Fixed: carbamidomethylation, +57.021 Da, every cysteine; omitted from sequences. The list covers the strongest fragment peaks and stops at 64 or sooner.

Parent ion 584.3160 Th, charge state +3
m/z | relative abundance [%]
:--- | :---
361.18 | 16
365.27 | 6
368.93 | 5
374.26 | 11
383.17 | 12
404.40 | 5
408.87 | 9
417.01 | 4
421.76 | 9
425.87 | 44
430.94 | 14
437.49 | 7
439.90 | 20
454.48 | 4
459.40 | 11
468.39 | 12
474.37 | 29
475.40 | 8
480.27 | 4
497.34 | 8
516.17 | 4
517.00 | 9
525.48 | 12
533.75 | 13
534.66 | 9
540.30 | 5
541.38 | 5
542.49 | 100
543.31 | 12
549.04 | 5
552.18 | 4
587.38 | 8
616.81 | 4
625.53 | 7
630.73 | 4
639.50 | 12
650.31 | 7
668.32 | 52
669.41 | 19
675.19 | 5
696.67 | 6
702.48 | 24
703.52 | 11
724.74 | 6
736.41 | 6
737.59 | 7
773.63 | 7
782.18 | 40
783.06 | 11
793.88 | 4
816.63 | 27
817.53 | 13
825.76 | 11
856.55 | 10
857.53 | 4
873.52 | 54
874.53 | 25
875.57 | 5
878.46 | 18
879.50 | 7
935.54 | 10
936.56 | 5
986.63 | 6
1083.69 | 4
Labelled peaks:
542.49: y10(2+)
873.52: y8
668.32: b7
782.18: y15(2+)
474.37: y4
816.63: y7 or y16-H2O(2+)
874.53: y8 iso1
702.48: y6
439.90: b9(2+)
669.41: b7 iso1
878.46: b9
361.18: y3
430.94: b9-H2O(2+)
383.17: b8(2+)
639.50: b13(2+)
468.39: b10(2+)
525.48: b11(2+)
374.26: b8-H2O(2+)
825.76: y16(2+)
703.52: y6 iso1
459.40: b10-H2O(2+)
935.54: b10
408.87: y7(2+)
587.38: y5
475.40: y4 iso1
437.49: y8(2+)
650.31: b7-H2O
879.50: b9 iso1
986.63: y9
540.30: b5
936.56: b10 iso1
1083.69: y10
Call: TSDVHGAPLGNDILTLK
Match confidence: secure, 99%
Competing matches: none
Chemical formula: C76H127N21O26; Bond coverage: 11 of 16; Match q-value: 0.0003; Source protein: transketolase (tktA, Q600M4); Residues: 251-267; Organism: Mesomycoplasma hyopneumoniae; Observed mass: 1749.926 Da

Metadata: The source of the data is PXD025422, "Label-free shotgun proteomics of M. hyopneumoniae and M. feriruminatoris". The study's record names Mesomycoplasma hyopneumoniae 232 and Mycoplasma feriruminatoris. Conditions of this sample: strain: 232; material: cells; medium: Hayflick medium without glucose with 0.5% sodium pyruvate; time: 48 h growth. Proteolysis was carried out with trypsin. How were the spectra acquired? On LTQ Orbitrap Velos, using CID. Fragments were measured at unit resolution, so match them within 0.5 m/z.